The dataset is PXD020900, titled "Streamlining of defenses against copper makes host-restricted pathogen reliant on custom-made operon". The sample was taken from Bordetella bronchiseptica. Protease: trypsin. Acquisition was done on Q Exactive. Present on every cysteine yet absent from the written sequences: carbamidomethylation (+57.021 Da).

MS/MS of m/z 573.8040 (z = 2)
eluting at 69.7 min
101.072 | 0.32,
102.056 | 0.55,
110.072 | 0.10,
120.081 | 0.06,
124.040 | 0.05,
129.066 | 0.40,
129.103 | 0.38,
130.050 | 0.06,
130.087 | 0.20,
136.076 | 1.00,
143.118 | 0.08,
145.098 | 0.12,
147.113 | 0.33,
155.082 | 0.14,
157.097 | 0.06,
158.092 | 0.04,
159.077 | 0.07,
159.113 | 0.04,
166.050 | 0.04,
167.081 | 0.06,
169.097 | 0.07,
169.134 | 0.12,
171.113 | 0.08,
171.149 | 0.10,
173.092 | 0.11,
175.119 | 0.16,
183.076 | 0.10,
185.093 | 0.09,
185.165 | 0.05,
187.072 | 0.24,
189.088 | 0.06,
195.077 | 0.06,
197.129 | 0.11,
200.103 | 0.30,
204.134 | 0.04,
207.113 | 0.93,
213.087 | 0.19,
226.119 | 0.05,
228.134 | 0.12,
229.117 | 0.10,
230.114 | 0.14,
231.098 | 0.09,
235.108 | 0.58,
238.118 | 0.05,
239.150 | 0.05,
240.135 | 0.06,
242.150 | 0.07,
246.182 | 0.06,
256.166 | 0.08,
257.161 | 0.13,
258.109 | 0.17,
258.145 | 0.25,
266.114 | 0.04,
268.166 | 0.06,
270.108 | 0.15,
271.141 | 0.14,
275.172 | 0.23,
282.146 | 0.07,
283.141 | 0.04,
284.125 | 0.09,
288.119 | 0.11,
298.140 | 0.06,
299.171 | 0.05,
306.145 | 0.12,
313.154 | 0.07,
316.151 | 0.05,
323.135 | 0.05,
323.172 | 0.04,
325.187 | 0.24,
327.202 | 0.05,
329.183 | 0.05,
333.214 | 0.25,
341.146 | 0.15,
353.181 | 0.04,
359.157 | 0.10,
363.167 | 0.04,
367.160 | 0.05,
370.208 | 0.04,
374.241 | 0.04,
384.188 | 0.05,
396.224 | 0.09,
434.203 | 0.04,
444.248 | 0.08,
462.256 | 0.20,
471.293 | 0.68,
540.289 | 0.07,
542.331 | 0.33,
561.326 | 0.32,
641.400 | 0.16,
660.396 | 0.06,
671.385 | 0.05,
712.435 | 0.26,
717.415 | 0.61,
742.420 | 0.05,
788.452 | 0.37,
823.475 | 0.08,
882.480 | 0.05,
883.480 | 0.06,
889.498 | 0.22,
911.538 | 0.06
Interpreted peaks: a2 at 101.07 | immonium E at 102.06 | b2 at 129.07 | y1-H2O at 129.10 | y1-NH3 at 130.09 | y1 at 147.11 | internal AGV at 228.13 | a3 at 230.11 | y2 at 246.18 | internal GVV at 256.17 | b3 at 258.11 | internal GET-H2O at 270.11 | internal GET at 288.12 | internal VES-H2O at 298.14 | internal VES at 316.15 | internal AGVV at 327.20 | internal TAGV at 329.18 | y3 at 333.21 | b4-H2O at 341.15 | b4 at 359.16 | y4-H2O at 444.25 | y4 at 462.26 | y5 at 561.33 | y6 at 660.40 | y7 at 717.42 | y8 at 788.45 | y9 at 889.50
Best match: AGETAGVVESVK 99%
Chemical formula: C48H83N13O19
Precursor mass error: +0.5 ppm
Intensity explained: 37%
Taxon: Bordetella bronchiseptica
Precursor neutral mass: 1145.593 Da
Order not shown by the fragments: A1-G2
Probably co-isolated: AYAQAVAPVQK (2+, m/z 573.32): b2 at 235.11 | y2 at 275.17 | b3 at 306.15 | y3 at 374.24 | b4 at 434.20 | y4 at 471.29 | y5 at 542.33 | y6 at 641.40 | y7 at 712.44 | y9 at 911.54